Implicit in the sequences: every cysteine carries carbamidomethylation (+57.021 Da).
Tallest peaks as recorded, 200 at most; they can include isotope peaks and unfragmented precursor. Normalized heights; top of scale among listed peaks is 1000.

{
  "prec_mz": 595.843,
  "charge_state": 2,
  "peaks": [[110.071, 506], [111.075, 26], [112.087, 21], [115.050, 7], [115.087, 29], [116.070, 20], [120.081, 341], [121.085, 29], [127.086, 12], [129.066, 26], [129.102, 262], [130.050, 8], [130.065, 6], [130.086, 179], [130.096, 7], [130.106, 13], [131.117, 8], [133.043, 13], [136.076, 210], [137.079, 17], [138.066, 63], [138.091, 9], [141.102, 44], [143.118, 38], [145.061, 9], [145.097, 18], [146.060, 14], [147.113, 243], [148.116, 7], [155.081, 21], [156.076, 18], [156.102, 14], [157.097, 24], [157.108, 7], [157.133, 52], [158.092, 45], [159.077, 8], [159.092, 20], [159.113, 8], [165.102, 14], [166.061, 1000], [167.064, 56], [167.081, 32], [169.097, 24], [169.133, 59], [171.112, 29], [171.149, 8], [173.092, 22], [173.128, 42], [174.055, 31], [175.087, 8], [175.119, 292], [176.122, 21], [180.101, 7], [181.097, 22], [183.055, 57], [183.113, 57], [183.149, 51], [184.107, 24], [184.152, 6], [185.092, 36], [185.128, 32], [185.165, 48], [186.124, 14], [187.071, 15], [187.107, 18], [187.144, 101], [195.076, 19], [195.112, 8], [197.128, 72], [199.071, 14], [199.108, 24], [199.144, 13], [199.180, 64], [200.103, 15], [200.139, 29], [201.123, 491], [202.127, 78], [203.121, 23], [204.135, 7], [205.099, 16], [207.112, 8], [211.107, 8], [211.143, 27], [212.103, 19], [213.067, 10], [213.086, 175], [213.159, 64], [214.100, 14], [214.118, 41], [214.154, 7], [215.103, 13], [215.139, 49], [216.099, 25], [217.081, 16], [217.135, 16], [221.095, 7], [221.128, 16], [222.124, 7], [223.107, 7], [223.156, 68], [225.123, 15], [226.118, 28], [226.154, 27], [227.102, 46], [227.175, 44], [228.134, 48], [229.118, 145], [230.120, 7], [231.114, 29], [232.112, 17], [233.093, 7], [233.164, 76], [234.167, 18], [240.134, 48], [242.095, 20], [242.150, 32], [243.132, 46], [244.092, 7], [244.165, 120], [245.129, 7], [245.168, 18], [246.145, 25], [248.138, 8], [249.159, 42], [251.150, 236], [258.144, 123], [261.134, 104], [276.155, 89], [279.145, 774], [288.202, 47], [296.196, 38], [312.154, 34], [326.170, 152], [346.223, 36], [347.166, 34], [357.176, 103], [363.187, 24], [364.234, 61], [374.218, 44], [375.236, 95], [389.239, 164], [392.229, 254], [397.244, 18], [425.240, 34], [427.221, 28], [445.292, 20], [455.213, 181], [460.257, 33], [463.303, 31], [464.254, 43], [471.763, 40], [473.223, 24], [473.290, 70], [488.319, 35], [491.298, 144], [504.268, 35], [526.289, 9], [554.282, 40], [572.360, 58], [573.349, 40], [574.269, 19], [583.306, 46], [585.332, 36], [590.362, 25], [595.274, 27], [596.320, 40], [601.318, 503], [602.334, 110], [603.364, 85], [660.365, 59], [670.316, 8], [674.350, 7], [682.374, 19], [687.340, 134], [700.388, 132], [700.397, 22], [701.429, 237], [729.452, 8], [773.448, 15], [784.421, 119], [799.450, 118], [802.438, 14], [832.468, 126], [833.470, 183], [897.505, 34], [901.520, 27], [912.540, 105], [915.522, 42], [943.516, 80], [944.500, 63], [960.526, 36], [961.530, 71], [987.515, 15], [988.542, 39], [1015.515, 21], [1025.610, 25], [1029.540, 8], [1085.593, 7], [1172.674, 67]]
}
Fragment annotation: 147.113 = y1, 276.155 = y2, 389.239 = y3, 504.268 = y4, 601.318 = y5, 700.388 = y6, 799.450 = y7, 912.540 = y8, 166.061 = b1, 279.145 = b2, 392.229 = b3, 491.298 = b4, 590.362 = b5, 802.438 = b7, 915.522 = b8, 129.102 = y1-H2O, 130.086 = y1-NH3, 258.144 = y2-H2O, 583.306 = y5-H2O, 682.374 = y6-H2O, 261.134 = b2-H2O, 374.218 = b3-H2O, 473.290 = b4-H2O, 572.360 = b5-H2O, 138.066 = a1, 251.150 = a2, 364.234 = a3, 463.303 = a4, 169.133 = int. VP-CO, 171.149 = int. VV-CO, 185.092 = int. PD-CO, 185.165 = int. LV-CO, 197.128 = int. VP, 199.144 = int. VV, 199.180 = int. LL-CO, 201.123 = int. DL-CO, 213.086 = int. PD, 213.159 = int. LV, 215.139 = int. LE-CO, 225.123 = int. LE-H2O, 227.175 = int. LL, 229.118 = int. DL, 243.132 = int. LE, 296.196 = int. VVP, 312.154 = int. VPD, 326.170 = int. PDL, 425.240 = int. VPDL, 455.213 = int. PDLE, 110.071 = H immonium, 111.075 = H immonium M+1, 148.116 = y1 M+1, 167.064 = b1 M+1, 202.127 = int. DL-CO M+1, 230.120 = int. DL M+1
Matches:
* [Formyl]-HLLVVPDLEK (confidence 85%)
Formula: C55H91N13O16 | Calculated mass: 1189.6707 Da | Bond coverage: 9 of 9 | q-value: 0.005

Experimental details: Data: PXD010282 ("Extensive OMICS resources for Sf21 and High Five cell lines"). The study's record names Spodoptera frugiperda and Trichoplusia ni. The sample: strain: Sf21; material: cells; extract: tryptic peptides, high pH reversed-phase prefractionated; method: MaxQuant Andromeda peak list, HCD FTMS. For digestion, trypsin was used. Charge deconvolution was applied to those fragments whose charge was readable.